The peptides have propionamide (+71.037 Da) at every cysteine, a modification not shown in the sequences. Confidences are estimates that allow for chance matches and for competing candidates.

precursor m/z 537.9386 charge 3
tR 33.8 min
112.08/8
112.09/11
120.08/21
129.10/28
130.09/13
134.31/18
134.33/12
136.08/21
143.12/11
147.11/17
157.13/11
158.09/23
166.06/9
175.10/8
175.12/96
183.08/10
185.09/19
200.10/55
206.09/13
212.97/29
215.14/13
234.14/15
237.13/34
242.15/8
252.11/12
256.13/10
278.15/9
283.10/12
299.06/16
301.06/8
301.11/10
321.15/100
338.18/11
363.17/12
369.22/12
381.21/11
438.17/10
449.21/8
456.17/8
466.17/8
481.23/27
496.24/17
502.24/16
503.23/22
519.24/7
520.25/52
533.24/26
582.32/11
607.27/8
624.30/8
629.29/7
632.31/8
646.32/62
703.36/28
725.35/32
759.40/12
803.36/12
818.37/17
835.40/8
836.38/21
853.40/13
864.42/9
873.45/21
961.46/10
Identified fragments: 120.08 (imm. F) | 129.10 (y1-H2O+) | 130.09 (y1-NH3+) | 147.11 (y1+) | 234.14 (y2+) | 381.21 (y3+) | 496.24 (y4+) | 533.24 (b4+) | 582.32 (b5-CH4SO+) | 607.27 (y5-NH3+) | 624.30 (y5+) | 629.29 (b5-NH3+) | 646.32 (b5+) | 725.35 (y6+) | 759.40 (b6+) | 835.40 (y7-H2O+) | 836.38 (y7-NH3+) | 853.40 (y7+)
Sequence: KM[Oxidation]QELLQTQDFSK [near certain]
Chemical formula: C69H114N18O24S
Calculated monoisotopic mass: 1610.7974 Da
Error: -2.1 ppm
Share of listed intensity explained: 27%
Bond coverage: 9 of 12
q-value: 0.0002
From protein: EH domain-containing protein 1 (EHD1, Q5E9R3)
Position in protein: 358-370
Measured neutral mass: 1610.794 Da
Order not fixed by the main ion series: K1-E4

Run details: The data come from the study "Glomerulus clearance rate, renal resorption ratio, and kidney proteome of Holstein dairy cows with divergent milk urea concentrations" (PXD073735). This sample is of Bos taurus origin. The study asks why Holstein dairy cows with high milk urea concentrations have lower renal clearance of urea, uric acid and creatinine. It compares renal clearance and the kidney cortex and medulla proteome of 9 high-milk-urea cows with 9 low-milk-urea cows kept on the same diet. The sample: strain: German Holstein; material: kidney cortex and medulla; medium: total mixed ration, 15% crude protein. Proteins were digested with trypsin. Acquisition instrument: Q Exactive HF.